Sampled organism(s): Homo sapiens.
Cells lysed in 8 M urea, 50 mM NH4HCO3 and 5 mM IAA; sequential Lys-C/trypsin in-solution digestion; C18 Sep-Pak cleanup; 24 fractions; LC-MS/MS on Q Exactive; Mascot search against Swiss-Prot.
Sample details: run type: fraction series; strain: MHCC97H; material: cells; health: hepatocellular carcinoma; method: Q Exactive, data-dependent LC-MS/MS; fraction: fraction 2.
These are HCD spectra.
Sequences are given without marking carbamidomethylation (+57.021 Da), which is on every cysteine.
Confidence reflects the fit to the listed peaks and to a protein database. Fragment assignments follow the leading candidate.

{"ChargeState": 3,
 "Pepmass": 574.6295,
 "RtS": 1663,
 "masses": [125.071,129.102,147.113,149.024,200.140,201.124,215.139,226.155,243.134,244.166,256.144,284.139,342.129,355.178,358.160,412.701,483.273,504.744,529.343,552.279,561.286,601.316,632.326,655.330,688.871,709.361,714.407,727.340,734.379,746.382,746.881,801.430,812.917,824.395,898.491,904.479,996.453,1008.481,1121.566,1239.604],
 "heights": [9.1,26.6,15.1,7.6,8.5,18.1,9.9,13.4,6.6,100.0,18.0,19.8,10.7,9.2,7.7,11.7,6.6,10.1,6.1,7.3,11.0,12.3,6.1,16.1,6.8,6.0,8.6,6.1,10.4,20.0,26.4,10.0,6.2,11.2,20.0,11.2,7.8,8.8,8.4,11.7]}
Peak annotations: y1-H2O 129.102, y1 147.113, internal-AK 200.140, internal-SL 201.124, internal-LE-CO 215.139, y2-H2O 226.155, internal-LE 243.134, y2 244.166, a2 256.144, b2 284.139, internal-PED 342.129, b3 355.178, internal-LED 358.160, b7++ 412.701, b4 483.273, b9++ 504.744, b10-H2O++ 552.279, b10++ 561.286, y5 601.316, internal-PSLLED 655.330, b6 709.361, y6 714.407, y7 801.430, y14++ 812.917, b7 824.395, y8 898.491, b9 1008.481, b10 1121.566, y11 1239.604
Suggested sequence: PWAKPEDPSLLEDPK
How sure: almost certain, 99%
Elemental formula: C79H120N18O25; Monoisotopic mass: 1720.8672 Da; Precursor error: -0.3 ppm; Backbone bonds with an ion: 11 of 14; Observed mass: 1720.867 Da; Stretches of unproven order: P5-E6, L11-D13